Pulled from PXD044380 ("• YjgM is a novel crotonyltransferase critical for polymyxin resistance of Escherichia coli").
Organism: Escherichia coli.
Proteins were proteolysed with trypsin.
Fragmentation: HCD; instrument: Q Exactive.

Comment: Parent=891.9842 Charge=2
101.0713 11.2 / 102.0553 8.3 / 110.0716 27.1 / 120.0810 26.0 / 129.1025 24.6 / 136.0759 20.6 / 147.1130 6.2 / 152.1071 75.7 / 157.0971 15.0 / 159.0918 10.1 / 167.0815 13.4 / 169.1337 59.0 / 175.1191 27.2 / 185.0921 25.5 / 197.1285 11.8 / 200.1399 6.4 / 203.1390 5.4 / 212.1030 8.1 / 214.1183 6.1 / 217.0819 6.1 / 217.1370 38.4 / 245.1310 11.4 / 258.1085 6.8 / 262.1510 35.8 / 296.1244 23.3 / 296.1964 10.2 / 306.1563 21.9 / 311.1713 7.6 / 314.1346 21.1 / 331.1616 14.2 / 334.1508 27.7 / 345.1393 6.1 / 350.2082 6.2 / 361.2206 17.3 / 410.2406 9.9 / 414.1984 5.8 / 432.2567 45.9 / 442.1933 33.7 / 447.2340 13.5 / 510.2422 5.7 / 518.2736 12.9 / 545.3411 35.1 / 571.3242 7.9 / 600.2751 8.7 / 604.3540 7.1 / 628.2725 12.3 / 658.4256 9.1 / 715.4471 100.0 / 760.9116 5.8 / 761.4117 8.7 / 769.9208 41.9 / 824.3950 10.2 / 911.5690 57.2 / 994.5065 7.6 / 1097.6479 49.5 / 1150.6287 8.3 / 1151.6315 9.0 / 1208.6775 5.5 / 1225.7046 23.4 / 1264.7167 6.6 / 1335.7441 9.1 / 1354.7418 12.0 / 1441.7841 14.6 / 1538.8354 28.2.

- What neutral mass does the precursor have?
  Computed: 1781.954 Da. Method: (m/z − 1.00728) × 2.

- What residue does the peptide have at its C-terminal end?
  R, arginine.

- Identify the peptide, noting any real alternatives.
  LMPSEQWK[Crotonyl]GIIAVSR - 0.99

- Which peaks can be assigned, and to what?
  175.1191 -> y1, 262.1510 -> y2, 361.2206 -> y3, 432.2567 -> y4, 545.3411 -> y5, 658.4256 -> y6, 715.4471 -> y7, 911.5690 -> y8, 1097.6479 -> y9, 1225.7046 -> y10, 1354.7418 -> y11, 1441.7841 -> y12, 1538.8354 -> y13, 769.9208 -> y13²⁺, 245.1310 -> b2, 761.4117 -> b13²⁺, 1208.6775 -> y10-NH3, 604.3540 -> y10-H2O²⁺, 760.9116 -> y13-H2O²⁺, 217.1370 -> a2, 157.0971 -> int. PS-CO, 167.0815 -> int. PS-H2O, 185.0921 -> int. PS, 217.0819 -> int. SE, 258.1085 -> int. EQ, 296.1244 -> int. PSE-H2O, 314.1346 -> int. PSE, 345.1393 -> int. SEQ, 442.1933 -> int. PSEQ, 628.2725 -> int. PSEQW, 824.3950 -> int. PSEQWK[Crotonyl], 101.0713 -> imm(Q), 102.0553 -> imm(E), 159.0918 -> imm(W)

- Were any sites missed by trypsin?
  The peptide contains none.